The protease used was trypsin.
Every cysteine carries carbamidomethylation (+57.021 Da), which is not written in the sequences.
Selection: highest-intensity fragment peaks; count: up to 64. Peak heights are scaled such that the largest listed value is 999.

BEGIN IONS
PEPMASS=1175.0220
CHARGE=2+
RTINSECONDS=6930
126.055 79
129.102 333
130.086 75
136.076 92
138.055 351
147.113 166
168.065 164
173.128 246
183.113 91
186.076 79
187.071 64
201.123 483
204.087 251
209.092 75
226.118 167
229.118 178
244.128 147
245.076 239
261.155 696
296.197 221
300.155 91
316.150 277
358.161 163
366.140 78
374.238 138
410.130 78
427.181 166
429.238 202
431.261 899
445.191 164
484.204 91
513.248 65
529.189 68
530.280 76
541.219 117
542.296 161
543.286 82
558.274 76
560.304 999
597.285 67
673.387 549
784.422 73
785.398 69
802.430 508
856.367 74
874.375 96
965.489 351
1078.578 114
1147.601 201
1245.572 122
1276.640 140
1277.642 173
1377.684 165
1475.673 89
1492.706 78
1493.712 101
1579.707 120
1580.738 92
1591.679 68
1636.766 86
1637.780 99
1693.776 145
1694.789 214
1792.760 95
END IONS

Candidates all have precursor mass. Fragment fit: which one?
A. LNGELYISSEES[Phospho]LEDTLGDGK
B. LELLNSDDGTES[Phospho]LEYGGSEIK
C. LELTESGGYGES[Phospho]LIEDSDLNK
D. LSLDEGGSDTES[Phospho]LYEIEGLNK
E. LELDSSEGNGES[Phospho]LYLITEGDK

Answer: D

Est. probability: 99%
Fragment matches:
| m/z | ion |
|---|---|
| 129.10 | y1-H2O |
| 130.09 | y1-NH3 |
| 136.08 | immonium Y |
| 147.11 | y1 |
| 173.13 | a2 |
| 183.11 | b2-H2O |
| 187.07 | int(EG) |
| 201.12 | b2 |
| 229.12 | int(LD) |
| 244.13 | y2-NH3 |
| 245.08 | int(DE) |
| 261.16 | y2 |
| 296.20 | b3-H2O |
| 300.16 | int(IEG) |
| 316.15 | int(SLD) |
| 358.16 | int(LDE) |
| 374.24 | y3 |
| 410.13 | int(ES[Phospho]L) |
| 429.24 | b4 |
| 431.26 | y4 |
| 445.19 | int(SLDE) |
| 530.28 | a5 |
| 542.30 | y5-H2O |
| 558.27 | b5 |
| 560.30 | y5 |
| 597.29 | b6-H2O |
| 673.39 | y6 |
| 784.42 | y7-H2O |
| 785.40 | y7-NH3 |
| 802.43 | y7 |
| 856.37 | b9-H2O |
| 874.38 | b9 |
| 965.49 | y8 |
| 1078.58 | y9 |
| 1147.60 | y10-H3PO4 |
| 1245.57 | y10 |
| 1276.64 | y11-H3PO4 |
| 1277.64 | y11-H3PO4 isotope |
| 1377.68 | y12-H3PO4 |
| 1475.67 | y12 |
| 1492.71 | y13-H3PO4 |
| 1493.71 | y13-H3PO4 isotope |
| 1636.77 | y15-H3PO4 |
| 1637.78 | y15-H3PO4 isotope |
| 1693.78 | y16-H3PO4 |
| 1694.79 | y16-H3PO4 isotope |